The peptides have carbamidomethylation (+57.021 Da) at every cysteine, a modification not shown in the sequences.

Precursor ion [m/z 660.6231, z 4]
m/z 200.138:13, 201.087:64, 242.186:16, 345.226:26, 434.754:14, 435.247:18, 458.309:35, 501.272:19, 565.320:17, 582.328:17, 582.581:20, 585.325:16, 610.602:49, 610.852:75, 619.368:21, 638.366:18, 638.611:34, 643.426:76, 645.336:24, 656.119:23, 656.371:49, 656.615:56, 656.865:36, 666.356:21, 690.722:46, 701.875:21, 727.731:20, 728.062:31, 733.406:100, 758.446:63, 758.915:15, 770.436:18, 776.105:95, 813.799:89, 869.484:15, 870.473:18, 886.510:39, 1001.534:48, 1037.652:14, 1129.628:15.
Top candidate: AEIKQGIREVILCKDQDGKIGLR
Conf.: high, 99%
Competing matches: -
PTMs: only the fixed ones; Elemental formula: C113H199N35O35S; Explained intensity: 83%; Protein match: Syntenin-1 (SDCBP, O00560); Residues: 106-128; Species: Homo sapiens; Observed mass: 2638.463 Da; Order not shown by the fragments: A1-E2, G6-I11, G18-K19, G21-R23
Annotated peaks: 345.226 y3, 458.309 y4, 643.426 y6, 758.446 y7, 886.510 y8, 1001.534 y9, 501.272 y9^2, 1129.628 y10, 565.320 y10^2, 645.336 y11^2, 701.875 y12^2, 690.722 y18^3, 733.406 y19^3, 776.105 y20^3, 582.328 y20^4, 813.799 y21^3, 610.602 y21^4, 201.087 b2, 619.368 b11^2, 585.325 b15^3, 666.356 b17^3, 728.062 b19^3, 869.484 y8-NH3, 434.754 y8-H2O^2, 435.247 y8-NH3^2, 610.852 b11-NH3^2, 656.119 precursor-H2O^4, 656.371 precursor-NH3^4, 242.186 int(IK), 582.581 y20^4 M+1

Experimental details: The sample was prepared from Homo sapiens. Experimental condition: material: extracellular vesicles from monocyte-derived macrophages. The proteins had been digested by trypsin. Fragmentation | HCD.